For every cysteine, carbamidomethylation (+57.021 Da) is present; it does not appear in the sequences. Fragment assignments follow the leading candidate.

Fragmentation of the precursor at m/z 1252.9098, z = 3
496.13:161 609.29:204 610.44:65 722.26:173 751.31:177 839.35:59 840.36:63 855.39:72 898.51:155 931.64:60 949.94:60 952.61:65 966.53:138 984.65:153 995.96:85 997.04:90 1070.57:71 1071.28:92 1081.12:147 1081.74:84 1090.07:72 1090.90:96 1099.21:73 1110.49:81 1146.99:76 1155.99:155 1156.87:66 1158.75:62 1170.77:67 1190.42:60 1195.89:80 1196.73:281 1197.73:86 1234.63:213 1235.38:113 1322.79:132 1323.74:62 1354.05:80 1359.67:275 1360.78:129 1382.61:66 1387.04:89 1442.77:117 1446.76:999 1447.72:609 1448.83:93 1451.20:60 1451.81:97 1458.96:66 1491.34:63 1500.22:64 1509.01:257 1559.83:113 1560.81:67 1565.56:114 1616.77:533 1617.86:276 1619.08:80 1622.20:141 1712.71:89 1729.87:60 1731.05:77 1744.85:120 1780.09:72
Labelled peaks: 839.35 = y_7; 952.61 = y_8 +I; 1081.74 = y_9 +E; 1196.73 = y_10 +D; 1359.67 = y_11 +Y; 1446.76 = y_12 +S; 1559.83 = y_13 +I; 1616.77 = y_14 +G; 1729.87 = y_15 +L; 1387.04 = y_24 2+; 1451.81 = y_25 2+ +E; 1622.20 = y_28 2+ +LLD; 855.39 = b_8; 984.65 = b_9 +E; 949.94 = b_17 2+; 1071.28 = b_19 2+ +EL; 1155.99 = b_21 2+ +GI; 1442.77 = y_25-H2O 2+; 1500.22 = y_26-H2O 2+; 966.53 = b_9-H2O; 609.29 = y_5 or b_6-H2O; 1197.73 = y_10 M+1; 1360.78 = y_11 M+1; 1447.72 = y_12 M+1; 1560.81 = y_13 M+1; 1617.86 = y_14 M+1; 1731.05 = y_15 M+1
Ranking:
* EPTADLLDEKPQ(+0.98)QSDETELGISYDEIDDYLEGK (prob. 40%)
* EPTADLLDEKPQQ(+0.98)SDETELGISYDEIDDYLEGK (prob. 35%)
* EPTADLLDEKPQQSDETELGISYDEIDDYLEGK at M+1 (prob. 15%)
Observed mass: 3755.708 Da

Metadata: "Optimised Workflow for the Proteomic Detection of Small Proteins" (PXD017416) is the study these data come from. Sample source (organism): Bacillus subtilis subsp. subtilis str. 168. Sample conditions: strain: 168 trp+; material: cells (intracellular proteins); extract: Lys-C digest; method: LTQ Orbitrap Elite, CID. The peptide ions were fragmented by CID. Fragment m/z values are accurate only to about 0.5.